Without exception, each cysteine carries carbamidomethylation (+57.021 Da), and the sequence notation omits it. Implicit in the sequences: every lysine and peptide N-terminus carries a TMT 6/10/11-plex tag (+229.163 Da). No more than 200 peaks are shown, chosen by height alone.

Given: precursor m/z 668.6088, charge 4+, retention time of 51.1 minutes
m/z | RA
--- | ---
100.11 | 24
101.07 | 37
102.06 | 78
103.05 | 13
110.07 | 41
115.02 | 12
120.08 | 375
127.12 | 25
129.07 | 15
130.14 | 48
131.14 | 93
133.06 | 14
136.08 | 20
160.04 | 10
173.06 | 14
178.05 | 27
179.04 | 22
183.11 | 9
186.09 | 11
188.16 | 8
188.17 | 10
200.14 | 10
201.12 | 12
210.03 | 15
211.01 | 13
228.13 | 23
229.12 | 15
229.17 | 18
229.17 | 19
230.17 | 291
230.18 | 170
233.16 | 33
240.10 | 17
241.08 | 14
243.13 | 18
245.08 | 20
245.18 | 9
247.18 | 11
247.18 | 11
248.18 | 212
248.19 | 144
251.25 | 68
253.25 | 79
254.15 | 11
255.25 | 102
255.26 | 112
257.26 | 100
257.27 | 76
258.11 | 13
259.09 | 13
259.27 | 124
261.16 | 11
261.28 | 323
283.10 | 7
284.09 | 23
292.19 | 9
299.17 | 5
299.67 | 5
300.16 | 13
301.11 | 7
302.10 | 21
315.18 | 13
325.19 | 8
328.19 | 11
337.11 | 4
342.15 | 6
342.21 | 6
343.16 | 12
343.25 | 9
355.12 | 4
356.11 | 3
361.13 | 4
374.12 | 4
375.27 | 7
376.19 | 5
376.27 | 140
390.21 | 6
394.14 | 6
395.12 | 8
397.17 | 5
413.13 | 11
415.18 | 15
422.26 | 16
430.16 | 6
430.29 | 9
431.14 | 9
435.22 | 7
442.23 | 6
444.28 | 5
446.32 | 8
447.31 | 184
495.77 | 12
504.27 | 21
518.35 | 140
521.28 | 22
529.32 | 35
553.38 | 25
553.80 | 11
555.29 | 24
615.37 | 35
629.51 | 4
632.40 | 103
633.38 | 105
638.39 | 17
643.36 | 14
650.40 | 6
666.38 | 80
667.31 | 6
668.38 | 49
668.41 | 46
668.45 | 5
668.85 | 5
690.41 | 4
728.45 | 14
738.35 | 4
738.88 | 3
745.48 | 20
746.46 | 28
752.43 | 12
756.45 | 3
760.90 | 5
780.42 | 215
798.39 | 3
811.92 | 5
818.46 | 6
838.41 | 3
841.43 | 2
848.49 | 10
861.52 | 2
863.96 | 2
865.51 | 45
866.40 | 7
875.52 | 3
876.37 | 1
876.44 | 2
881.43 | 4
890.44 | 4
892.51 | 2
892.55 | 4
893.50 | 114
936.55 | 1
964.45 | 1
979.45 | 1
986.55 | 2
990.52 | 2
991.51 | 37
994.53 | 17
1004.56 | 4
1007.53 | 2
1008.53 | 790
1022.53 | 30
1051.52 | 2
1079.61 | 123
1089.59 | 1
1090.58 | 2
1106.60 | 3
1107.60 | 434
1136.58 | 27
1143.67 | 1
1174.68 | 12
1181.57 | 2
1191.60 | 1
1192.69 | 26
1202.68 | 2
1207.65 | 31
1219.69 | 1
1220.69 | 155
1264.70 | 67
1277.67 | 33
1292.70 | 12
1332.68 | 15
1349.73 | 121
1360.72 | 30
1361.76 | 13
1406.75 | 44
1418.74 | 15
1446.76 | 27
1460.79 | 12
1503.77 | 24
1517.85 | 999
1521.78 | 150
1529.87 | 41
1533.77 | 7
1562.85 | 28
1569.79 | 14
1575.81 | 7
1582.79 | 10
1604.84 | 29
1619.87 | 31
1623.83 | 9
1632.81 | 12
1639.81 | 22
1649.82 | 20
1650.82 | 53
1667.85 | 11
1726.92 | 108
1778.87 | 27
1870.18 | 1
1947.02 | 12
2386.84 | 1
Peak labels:
m/z 376.27: y(1) +K
m/z 447.31: y(2) +A
m/z 518.35: y(3) +A
m/z 632.40: y(4) +N
m/z 745.48: y(5) +I
m/z 892.55: y(6) +F
m/z 1136.58: y(18)++
m/z 343.25: b(1) +L
m/z 529.32: b(3) +GE
m/z 666.38: b(4) +H
m/z 780.42: b(5) +N
m/z 893.50: b(6) +I
m/z 1008.53: b(7) +D
m/z 1107.60: b(8) +V
m/z 1220.69: b(9) +L
m/z 1349.73: b(10) +E
m/z 1406.75: b(11) +G
m/z 1521.78: b(12) +N[+0.9840]
m/z 1650.82: b(13) +E
m/z 890.44: b(14)++ +Q[+0.9840]
m/z 430.29: y(2)-NH3
m/z 615.37: y(4)-NH3
m/z 728.45: y(5)-NH3
m/z 875.52: y(6)-NH3
m/z 1004.56: y(7)-NH3
m/z 990.52: b(7)-H2O
m/z 991.51: b(7)-NH3
m/z 495.77: b(7)-H2O++
m/z 1089.59: b(8)-H2O
m/z 1090.58: b(8)-NH3
m/z 1202.68: b(9)-H2O
m/z 1503.77: b(12)-H2O
m/z 1632.81: b(13)-H2O
m/z 881.43: b(14)-H2O++
m/z 638.39: a(4)
m/z 752.43: a(5)
m/z 865.51: a(6)
m/z 1079.61: a(8)
m/z 1192.69: a(9)
m/z 173.06: GN[+0.9840] internal
m/z 186.09: NA internal
m/z 200.14: NI-CO internal
m/z 201.12: ID-CO internal
m/z 228.13: NI internal
m/z 229.12: ID internal
m/z 233.16: FI-CO internal
m/z 241.08: EQ[+0.9840]-H2O internal
m/z 243.13: LE internal
m/z 245.08: N[+0.9840]E internal
m/z 259.09: EQ[+0.9840] internal
m/z 261.16: FI internal
m/z 284.09: EGN[+0.9840]-H2O internal
m/z 299.17: INA internal
m/z 300.16: LEG internal
m/z 302.10: EGN[+0.9840] internal
m/z 328.19: IDV internal
m/z 342.21: VLE internal
m/z 343.16: NID internal
m/z 356.11: N[+0.9840]EQ[+0.9840]-H2O internal
m/z 374.12: N[+0.9840]EQ[+0.9840] internal
m/z 415.18: LEGN[+0.9840] internal
m/z 431.14: EGN[+0.9840]E internal
m/z 442.23: NIDV internal
m/z 102.06: imm E
m/z 110.07: imm H
m/z 120.08: imm F
m/z 230.17: cleaved tag
m/z 127.12: reporter ion
m/z 130.14: reporter ion
m/z 131.14: reporter ion
First choice: LGEHNIDVLEGN[+0.9840]EQ[+0.9840]FINAAK
Est. probability: 35%
Close rivals: LGEHNIDVLEGN[+0.9840]EQFINAAK selected as M+1 (prob. 35%); LGEHNIDVLEGN[+0.9840]EQFIN[+0.9840]AAK (prob. 25%)
Source protein: Trypsin (P00761)
Location: 58-77

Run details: The sample material stems from Spondylus gaederopus. The sample: material: shell powder; extract: intracrystalline proteins, acid-soluble and acid-insoluble matrix combined; treatment: artificial ageing by heating at 110 °C; tmt channels: heating times 0, 1, 2, 4, 8, 16, 24, 48, 96, 240 h plus blank. For digestion, trypsin was used. Mass spectrometer: Q Exactive HF.